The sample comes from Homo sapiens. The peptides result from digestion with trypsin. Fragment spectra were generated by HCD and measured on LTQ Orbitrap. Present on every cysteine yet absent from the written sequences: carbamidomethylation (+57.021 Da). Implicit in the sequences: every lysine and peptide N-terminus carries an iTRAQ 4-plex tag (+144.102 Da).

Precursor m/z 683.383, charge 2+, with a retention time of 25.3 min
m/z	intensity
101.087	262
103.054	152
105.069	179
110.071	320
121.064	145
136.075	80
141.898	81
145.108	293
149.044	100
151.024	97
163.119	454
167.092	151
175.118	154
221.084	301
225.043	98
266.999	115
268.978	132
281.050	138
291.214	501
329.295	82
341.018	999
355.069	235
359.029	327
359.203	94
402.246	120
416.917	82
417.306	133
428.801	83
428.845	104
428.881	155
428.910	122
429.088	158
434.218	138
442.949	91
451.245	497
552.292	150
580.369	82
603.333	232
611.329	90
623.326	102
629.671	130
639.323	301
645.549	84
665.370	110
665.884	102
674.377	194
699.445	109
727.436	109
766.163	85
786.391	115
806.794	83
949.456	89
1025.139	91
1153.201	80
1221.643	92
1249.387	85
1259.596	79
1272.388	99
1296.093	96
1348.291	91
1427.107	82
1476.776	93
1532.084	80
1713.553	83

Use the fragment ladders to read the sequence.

For precursor m/z 683.383 and charge 2+: neutral mass 1364.751 Da.

y ladder as read from the C-terminus, with water plus a proton (19.018) as the base:
y1 291.214: +272.196 = K(+144.10)
y2 451.245: +160.031 = C(+57.02)
y3 552.292: +101.047 = T
y4 639.323: +87.031 = S
y5 786.391: +147.068 = F
y6 949.456: +163.065 = Y
Subtract the last y ion from the whole peptide (MH+): 416.30 = K(+144.10) with the terminal +144.10

From the N-terminus, the b series, with one proton (1.007) as its origin:
b1 417.306: +416.299 = K(+144.10) with the terminal +144.10
b2 580.369: +163.063 = Y
b3 727.436: +147.067 = F

Matched to KYFSTCK, 1364.749 Da calc.

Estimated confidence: almost certain, 99%
Peaks accounted for: y1 291.21, y2 451.25, y3 552.29, y4 639.32, y5 786.39, y6 949.46, b1 417.31, b2 580.37, b3 727.44, y2-NH3 434.22, a3 699.45, parent-H2O++ 674.38, immonium Y 136.08, cleaved tag 145.11